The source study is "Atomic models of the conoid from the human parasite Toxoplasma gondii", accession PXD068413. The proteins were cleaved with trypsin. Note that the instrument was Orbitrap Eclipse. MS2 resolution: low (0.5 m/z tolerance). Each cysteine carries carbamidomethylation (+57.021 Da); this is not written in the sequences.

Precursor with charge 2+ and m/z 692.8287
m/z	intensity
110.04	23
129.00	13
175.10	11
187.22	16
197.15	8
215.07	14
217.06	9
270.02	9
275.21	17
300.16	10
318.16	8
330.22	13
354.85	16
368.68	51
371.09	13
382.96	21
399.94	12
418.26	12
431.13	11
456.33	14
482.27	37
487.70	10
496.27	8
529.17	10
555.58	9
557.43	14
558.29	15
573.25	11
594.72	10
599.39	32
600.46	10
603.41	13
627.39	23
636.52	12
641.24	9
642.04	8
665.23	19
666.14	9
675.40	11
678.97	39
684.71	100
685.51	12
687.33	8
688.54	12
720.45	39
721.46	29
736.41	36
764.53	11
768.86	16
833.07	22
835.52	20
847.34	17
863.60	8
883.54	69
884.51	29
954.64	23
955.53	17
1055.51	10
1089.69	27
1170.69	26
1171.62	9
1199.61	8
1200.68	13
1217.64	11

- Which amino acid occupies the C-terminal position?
  Residue: arginine (R).

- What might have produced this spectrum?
  LTDTAYYTGSHR
Confidence: confident, 99%

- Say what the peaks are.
  175.10 y1
456.33 y4
557.43 y5
720.45 y6
883.54 y7
954.64 y8
1055.51 y9
1170.69 y10
636.52 y11^2
215.07 b2
330.22 b3
431.13 b4
665.23 b6
197.15 b2-H2O
187.22 a2
110.04 immonium H
666.14 b6+i
884.51 y7+i
955.53 y8+i
1171.62 y10+i

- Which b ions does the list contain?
  b2, b3, b4 and b6.

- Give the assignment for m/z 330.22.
  It is b3 at m/z 330.22: the first 3 residues (LTD), charge 1+.